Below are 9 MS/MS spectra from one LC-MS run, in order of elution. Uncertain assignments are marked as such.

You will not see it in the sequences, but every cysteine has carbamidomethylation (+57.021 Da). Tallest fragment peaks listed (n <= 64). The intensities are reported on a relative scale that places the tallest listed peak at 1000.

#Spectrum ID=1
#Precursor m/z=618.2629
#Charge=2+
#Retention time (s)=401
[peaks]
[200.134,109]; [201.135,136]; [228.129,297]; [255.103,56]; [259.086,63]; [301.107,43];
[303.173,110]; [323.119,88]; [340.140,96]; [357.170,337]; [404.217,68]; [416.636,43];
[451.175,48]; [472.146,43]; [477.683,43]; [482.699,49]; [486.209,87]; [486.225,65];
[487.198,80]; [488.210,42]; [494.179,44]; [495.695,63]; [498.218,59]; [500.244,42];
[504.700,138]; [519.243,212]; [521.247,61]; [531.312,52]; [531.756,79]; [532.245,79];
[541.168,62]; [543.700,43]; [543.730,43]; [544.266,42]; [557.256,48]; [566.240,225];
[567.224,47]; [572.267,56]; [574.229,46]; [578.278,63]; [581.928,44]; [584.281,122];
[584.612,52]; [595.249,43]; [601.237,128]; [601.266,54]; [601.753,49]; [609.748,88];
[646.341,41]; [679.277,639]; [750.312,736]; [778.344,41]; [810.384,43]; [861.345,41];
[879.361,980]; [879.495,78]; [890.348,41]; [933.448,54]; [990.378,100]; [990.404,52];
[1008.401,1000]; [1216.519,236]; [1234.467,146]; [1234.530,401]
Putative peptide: NIEEACDTAGR
Match confidence: good, 95%
Assignments: 200.13 a2+, 228.13 b2+, 303.17 y3+, 340.14 y6++, 357.17 b3+, 404.22 y4+, 486.23 b4+, 495.70 y9-H2O++, 504.70 y9++, 519.24 y5+, 557.26 b5+, 609.75 precursor-NH3++, 679.28 y6+, 750.31 y7+, 861.35 y8-H2O+, 879.36 y8+, 990.40 y9-H2O+, 1008.40 y9+

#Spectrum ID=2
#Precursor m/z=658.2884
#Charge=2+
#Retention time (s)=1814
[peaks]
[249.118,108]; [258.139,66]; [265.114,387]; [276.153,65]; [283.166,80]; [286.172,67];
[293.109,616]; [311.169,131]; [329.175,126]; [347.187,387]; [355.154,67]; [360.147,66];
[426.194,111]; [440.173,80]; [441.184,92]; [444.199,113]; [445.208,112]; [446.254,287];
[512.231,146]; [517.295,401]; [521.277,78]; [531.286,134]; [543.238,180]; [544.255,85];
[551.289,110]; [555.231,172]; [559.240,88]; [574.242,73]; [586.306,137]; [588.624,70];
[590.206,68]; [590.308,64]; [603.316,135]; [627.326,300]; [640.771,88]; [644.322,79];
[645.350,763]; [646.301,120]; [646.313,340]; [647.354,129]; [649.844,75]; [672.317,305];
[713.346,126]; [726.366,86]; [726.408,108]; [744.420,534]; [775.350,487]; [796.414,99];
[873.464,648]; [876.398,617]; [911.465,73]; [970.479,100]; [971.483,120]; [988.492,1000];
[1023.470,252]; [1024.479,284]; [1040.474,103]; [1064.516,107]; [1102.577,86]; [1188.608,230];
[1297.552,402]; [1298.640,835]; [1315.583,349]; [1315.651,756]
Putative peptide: YEFTEDNELR
Match confidence: good, 85%
Lower-ranked matches: none of these, speculative, 15%
Assignments: 265.11 a2+, 293.11 b2+, 440.17 b3+, 512.23 y8++, 531.29 y4+, 646.31 y5+, 775.35 y6+, 876.40 y7+, 1023.47 y8+, 1024.48 y8+ M+1

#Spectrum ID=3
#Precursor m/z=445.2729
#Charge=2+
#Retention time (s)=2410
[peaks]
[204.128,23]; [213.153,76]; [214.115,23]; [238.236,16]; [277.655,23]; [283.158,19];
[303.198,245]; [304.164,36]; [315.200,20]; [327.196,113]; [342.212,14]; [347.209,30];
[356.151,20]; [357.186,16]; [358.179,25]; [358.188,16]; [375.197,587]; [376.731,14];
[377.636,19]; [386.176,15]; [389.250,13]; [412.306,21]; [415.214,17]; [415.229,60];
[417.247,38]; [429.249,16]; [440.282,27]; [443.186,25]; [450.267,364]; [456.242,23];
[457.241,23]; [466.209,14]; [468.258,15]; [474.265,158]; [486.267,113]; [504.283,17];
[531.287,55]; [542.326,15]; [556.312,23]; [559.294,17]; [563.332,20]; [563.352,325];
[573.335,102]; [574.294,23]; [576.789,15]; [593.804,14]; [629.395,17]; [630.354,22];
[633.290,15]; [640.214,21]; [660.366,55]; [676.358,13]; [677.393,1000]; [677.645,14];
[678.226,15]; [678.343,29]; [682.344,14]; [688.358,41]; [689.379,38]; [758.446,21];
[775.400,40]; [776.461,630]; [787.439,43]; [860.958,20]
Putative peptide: IVNLFVGK
Match confidence: good, 95%
Assignments: 204.13 y2+, 213.15 b2+, 214.12 internal-VN, 303.20 y3+, 304.16 internal-FVG, 327.20 b3+, 375.20 internal-NLF, 417.25 internal-LFVG, 440.28 b4+, 450.27 y4+, 474.27 internal-VNLF, 563.35 y5+, 660.37 y6-NH3+, 677.39 y6+, 776.46 y7+

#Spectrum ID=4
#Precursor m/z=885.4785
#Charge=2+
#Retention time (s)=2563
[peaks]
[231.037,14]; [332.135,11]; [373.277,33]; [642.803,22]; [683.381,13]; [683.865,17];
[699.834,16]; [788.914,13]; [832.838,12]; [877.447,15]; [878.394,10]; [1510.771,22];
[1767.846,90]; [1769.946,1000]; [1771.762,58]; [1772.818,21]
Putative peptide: no peptide assigned

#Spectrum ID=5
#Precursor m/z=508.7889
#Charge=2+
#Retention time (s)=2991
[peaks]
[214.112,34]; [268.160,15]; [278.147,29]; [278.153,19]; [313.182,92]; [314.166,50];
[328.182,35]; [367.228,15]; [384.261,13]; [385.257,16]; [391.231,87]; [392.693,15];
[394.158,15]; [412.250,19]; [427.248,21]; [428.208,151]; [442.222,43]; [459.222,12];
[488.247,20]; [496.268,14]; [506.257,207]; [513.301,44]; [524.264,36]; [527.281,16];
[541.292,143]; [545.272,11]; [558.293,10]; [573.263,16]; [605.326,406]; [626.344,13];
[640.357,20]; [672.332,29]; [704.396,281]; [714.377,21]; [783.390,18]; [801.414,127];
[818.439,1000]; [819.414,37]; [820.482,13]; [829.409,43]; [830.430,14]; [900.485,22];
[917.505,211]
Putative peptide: no peptide assigned

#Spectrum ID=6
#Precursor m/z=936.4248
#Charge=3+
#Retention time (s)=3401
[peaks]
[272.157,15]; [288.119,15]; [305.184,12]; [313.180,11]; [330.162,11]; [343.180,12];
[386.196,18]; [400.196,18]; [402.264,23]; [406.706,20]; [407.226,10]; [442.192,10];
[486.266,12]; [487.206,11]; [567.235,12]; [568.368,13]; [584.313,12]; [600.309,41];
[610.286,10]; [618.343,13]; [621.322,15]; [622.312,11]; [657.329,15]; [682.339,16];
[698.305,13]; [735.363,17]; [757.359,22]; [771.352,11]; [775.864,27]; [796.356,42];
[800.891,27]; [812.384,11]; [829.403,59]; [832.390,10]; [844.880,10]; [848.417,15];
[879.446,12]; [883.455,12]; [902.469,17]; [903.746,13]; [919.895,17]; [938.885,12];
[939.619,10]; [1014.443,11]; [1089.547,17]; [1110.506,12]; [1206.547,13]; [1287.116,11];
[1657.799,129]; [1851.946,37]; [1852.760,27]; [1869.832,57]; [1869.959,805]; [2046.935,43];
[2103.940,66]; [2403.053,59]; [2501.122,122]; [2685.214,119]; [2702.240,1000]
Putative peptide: no reliable match

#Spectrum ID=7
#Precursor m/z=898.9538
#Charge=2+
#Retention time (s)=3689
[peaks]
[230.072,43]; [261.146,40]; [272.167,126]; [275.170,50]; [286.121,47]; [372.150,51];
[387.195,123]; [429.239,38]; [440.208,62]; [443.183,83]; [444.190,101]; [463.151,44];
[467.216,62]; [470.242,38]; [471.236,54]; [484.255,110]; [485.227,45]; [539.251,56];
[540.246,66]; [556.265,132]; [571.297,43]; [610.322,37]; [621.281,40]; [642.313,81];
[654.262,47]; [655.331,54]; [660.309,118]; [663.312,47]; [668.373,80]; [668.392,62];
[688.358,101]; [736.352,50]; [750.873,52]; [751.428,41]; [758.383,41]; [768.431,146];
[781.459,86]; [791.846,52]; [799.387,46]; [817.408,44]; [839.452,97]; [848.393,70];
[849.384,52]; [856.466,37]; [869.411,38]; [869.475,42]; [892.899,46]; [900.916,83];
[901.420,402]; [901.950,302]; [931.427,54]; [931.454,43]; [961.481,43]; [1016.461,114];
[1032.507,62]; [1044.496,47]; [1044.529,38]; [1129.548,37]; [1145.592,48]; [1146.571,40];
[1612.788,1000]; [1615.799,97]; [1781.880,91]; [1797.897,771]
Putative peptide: not identified

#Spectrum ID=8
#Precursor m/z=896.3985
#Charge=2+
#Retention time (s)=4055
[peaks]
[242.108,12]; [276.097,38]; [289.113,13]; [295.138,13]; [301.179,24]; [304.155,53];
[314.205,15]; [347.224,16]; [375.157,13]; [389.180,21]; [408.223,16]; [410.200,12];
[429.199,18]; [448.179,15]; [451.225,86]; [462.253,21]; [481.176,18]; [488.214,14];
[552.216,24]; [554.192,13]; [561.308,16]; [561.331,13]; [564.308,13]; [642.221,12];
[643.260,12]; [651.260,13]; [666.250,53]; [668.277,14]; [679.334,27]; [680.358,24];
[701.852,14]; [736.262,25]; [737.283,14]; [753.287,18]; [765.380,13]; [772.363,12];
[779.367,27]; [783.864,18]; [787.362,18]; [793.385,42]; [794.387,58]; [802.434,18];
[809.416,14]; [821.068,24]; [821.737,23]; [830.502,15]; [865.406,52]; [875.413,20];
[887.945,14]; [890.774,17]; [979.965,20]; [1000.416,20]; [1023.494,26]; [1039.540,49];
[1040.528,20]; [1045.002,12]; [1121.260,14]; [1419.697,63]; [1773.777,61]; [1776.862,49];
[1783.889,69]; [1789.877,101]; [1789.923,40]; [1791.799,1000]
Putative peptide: unassigned

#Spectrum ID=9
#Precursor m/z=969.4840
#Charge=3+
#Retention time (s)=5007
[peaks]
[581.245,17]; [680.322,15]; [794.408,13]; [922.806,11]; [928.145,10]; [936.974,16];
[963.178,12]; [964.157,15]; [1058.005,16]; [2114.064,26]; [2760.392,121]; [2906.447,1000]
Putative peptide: no reliable match

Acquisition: The peptides result from digestion with trypsin.